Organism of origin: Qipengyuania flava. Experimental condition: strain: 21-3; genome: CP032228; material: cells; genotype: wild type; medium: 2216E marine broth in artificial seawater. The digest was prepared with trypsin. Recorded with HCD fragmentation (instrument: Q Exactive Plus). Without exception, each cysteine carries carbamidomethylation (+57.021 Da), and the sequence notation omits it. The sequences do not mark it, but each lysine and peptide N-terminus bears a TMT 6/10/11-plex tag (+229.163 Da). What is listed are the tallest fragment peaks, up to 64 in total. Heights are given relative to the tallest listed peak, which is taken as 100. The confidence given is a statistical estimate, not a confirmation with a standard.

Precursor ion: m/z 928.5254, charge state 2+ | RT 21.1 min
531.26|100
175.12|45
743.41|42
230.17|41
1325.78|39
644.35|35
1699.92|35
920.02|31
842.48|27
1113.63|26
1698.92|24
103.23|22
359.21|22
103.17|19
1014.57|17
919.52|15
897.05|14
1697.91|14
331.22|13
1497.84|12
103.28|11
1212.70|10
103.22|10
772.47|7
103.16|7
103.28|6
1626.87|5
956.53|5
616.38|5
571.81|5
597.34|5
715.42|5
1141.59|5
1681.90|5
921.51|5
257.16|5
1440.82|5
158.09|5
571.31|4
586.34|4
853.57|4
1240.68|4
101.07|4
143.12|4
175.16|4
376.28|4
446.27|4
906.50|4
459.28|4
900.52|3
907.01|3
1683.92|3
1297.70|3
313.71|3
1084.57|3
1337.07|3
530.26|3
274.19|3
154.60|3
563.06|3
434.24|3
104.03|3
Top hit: EGDLVVNQGVGITAVR (confidence 99%)
Bond coverage: 14 of 15
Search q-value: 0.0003
Measured neutral mass: 1855.036 Da
Peak annotations:
531.26,b3
175.12,y1
743.41,b5
230.17,intact tag
1325.78,y13
644.35,b4
920.02,p-NH3(2+)
842.48,b6
1113.63,y11
359.21,b1
1014.57,y10
919.52,p-H2O(2+)
331.22,a1
1497.84,y15
1212.70,y12
772.47,y8
956.53,b7
616.38,y6
715.42,a5
1141.59,b9
257.16,y2-NH3
1440.82,y14
158.09,y1-NH3
1240.68,b10
101.07,Imm-Q
446.27,y4
900.52,y9
1297.70,b11
1084.57,b8
274.19,y2